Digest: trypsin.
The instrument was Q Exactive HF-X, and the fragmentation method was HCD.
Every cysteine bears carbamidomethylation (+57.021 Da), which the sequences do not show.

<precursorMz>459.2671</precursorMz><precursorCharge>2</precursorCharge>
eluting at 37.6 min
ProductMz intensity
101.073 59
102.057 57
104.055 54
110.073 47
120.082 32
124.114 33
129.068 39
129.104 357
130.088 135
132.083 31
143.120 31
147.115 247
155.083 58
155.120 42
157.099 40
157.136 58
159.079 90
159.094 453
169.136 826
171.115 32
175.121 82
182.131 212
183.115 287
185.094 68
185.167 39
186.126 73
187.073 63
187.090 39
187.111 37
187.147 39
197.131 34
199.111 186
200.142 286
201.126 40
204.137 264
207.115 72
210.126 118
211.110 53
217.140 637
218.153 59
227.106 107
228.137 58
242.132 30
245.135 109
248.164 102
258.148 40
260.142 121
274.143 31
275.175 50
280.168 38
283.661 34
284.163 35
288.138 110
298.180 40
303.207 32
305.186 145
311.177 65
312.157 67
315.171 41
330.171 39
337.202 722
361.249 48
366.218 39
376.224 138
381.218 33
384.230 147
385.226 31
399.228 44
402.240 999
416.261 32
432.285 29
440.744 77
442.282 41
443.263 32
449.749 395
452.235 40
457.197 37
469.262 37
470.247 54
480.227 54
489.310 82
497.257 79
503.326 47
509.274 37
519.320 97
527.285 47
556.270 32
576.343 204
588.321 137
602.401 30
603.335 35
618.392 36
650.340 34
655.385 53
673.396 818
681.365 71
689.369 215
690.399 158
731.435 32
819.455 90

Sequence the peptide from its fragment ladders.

Precursor m/z = 459.2671, charge = 2+, neutral mass = 916.520 Da.

y series from the C-terminal end, starting value H2O + H+ (19.018):
y1 147.115: +128.097 = K
y2 275.175: +128.060 = Q
y3 376.224: +101.049 = T
y4 489.310: +113.086 = L/I
y5 576.343: +87.033 = S
y6 673.396: +97.053 = P
Spacing between the final y ion and MH+: 244.13 = possibly F + P, or L/I + M

The steps fix [244.13]PSLTQK, where a mass stands for residues that they leave open. L = Leu or Ile.

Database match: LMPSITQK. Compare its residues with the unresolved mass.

LM weighs 244.125, for the gap of 244.13.
Calculated mass 916.505 Da; observed 916.520 Da.

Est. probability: 99%
Fragment ions:
ion	m/z
y6	673.396
y6++	337.202
a2	217.140
y1-H2O	129.104
y1	147.115
y5	576.343
y3	376.224
y1-NH3	130.088
b2	245.135
y4	489.310
imm Q	101.073
imm M	104.055
y6-H2O	655.385
y2	275.175
PSIT internal	399.228
PSI internal	298.180
y2-NH3	258.148
PSI-H2O internal	280.168
Probable co-eluting peptide: QVTWPTGK (2+), giving y2 204.137, b2 228.137, y3 305.186, y4 402.240, y5 588.321, y6 689.369